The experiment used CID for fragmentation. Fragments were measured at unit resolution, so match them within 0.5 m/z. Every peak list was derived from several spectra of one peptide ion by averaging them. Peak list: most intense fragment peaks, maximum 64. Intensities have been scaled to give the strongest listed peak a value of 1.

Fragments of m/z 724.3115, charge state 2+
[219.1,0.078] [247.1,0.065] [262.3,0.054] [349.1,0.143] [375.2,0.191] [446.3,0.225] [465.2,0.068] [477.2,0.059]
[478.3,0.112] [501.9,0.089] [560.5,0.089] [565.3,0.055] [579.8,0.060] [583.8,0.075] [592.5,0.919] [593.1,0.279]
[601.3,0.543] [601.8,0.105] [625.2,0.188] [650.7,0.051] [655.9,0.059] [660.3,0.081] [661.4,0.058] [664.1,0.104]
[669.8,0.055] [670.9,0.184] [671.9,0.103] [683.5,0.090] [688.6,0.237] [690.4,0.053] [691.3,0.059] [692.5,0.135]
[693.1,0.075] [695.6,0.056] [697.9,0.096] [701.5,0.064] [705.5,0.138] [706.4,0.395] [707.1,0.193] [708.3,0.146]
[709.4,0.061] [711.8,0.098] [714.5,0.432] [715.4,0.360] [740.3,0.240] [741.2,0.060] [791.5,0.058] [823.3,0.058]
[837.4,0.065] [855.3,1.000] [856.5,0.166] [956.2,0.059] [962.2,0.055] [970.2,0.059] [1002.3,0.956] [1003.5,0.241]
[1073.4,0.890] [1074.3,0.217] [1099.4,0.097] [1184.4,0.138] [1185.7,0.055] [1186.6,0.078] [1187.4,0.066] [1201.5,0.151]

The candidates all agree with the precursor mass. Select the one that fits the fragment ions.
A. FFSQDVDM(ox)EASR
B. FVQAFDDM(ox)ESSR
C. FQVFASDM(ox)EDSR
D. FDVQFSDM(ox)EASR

B, peptide FVQAFDDM(ox)ESSR. Ion matches (b and y): 5 for A, 21 for B, 7 for C and 5 for D.

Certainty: 0.99
Fragment annotation: y2 262.3; y3 349.1; y4 478.3; y5 625.2; y6 740.3; y7 855.3; y8 1002.3; y8++ 501.9; y9 1073.4; y10 1201.5; y10++ 601.3; y11++ 650.7; b2 247.1; b3 375.2; b4 446.3; b7 823.3; b9 1099.4; b10 1186.6; y7-H2O 837.4; y10-NH3 1184.4; b6-H2O 690.4; b6-NH3 691.3; a2 219.1; a5 565.3; y6 iso1 741.2; y9 iso1 1074.3; b10 iso1 1187.4